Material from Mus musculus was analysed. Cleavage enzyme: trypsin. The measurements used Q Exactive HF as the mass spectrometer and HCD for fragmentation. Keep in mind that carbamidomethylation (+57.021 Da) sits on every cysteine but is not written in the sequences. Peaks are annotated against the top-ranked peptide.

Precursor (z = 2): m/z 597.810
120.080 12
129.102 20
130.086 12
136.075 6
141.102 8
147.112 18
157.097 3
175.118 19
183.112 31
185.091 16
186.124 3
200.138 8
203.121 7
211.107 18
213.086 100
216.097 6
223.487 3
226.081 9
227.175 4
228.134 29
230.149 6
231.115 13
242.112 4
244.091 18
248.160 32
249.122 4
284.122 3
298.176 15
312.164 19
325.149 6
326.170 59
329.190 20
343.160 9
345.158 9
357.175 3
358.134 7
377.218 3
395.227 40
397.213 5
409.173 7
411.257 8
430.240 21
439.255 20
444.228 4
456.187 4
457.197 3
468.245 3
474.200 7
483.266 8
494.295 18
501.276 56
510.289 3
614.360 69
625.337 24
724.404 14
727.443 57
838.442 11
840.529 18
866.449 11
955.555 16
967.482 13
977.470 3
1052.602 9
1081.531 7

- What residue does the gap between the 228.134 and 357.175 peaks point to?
  gap=129.041; residue=glutamate (E); residue mass=129.043

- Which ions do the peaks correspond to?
  120.080: F immonium
129.102: y1-18
130.086: y1-17
147.112: y1
200.138: a2
211.107: b2-17
228.134: b2
230.149: y2-18
248.160: y2
325.149: ENV-18 internal
343.160: ENV internal
345.158: NVM internal
357.175: b3
358.134: NEN internal
377.218: y3-18
395.227: y3
444.228: NVMV internal
474.200: ENVM internal
494.295: y4
625.337: y5
724.404: y6
838.442: y7
967.482: y8
1081.531: y9

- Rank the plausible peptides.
  1. LNENVMVFTK, probability 99%
Likely also present: AAPDILIATPGR, charge 2, m/z 597.84; its peaks: y1 175.118, y3 329.190, y4 430.240, b5 468.245, y5 501.276, y6 614.360, y7 727.443, y8 840.529, y9 955.555, y10 1052.602